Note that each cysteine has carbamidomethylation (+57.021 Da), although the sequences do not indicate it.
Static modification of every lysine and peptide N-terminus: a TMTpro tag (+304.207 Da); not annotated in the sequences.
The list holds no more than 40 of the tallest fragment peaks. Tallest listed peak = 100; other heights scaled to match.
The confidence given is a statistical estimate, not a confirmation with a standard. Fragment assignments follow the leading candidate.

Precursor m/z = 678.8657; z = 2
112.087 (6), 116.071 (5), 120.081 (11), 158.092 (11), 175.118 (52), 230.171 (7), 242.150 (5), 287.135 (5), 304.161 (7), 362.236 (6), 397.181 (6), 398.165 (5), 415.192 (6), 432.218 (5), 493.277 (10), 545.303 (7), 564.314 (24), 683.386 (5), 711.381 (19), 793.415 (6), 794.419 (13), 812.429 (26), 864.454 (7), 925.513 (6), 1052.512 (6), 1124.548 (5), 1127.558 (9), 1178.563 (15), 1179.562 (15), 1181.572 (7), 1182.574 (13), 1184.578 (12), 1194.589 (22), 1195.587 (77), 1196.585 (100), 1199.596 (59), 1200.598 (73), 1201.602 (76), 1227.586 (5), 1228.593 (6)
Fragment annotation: R-17 immonium (112.087) | F immonium (120.081) | y1-17 (158.092) | y1 (175.118) | y2-17 (287.135) | y2 (304.161) | b1 (362.236) | y3-17 (415.192) | y3 (432.218) | b2 (493.277) | y4 (545.303) | b3 (564.314) | a4 (683.386) | b4 (711.381) | y6 (793.415) | b5-18 (794.419) | b5 (812.429) | y7 (864.454) | b6 (925.513)
Top candidate: GMAFTLQER (99%)
PTMs: only the fixed ones; Elemental formula: C53[13C]7H98N14[15N]2O17S; Matched intensity: 31%; Cleavages seen: 8 of 8; Organism: Homo sapiens; Residues whose order the peaks leave open: none

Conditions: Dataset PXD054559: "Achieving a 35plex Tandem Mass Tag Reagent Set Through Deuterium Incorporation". In terms of species, the sample is from Homo sapiens. Experimental condition: material: cells. Protein cleavage by trypsin. Fragmentation method: HCD.